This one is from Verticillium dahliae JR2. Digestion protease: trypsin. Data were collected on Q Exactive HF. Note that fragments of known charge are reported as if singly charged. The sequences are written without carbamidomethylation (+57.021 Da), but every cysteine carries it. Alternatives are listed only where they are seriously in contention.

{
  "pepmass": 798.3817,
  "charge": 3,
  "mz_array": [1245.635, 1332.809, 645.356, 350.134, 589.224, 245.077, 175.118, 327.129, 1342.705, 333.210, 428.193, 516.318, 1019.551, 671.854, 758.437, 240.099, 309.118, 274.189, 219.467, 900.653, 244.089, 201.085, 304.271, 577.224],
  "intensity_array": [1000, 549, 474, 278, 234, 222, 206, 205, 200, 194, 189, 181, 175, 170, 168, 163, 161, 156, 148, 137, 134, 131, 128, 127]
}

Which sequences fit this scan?
(-17.03)-QQSFDEIYGPPENFLEIEVR
Match probability: 0.99

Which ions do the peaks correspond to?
[(1245.635, "y10"), (645.356, "y5"), (350.134, "int SFD"), (589.224, "b5"), (245.077, "int DE"), (175.118, "y1"), (327.129, "b3"), (1342.705, "y11"), (516.318, "y4"), (1019.551, "y8"), (671.854, "y11++"), (758.437, "y6"), (240.099, "b2"), (309.118, "b3-H2O"), (274.189, "y2")]

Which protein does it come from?
Sorting nexin-3 (BJF96_g10160, A0AA45AGU7), residues 6 to 25; it is shared, with other genes numbering 1.

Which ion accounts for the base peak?
The peak at m/z 1245.635 is y10: the last 10 residues (PENFLEIEVR), charge 1+.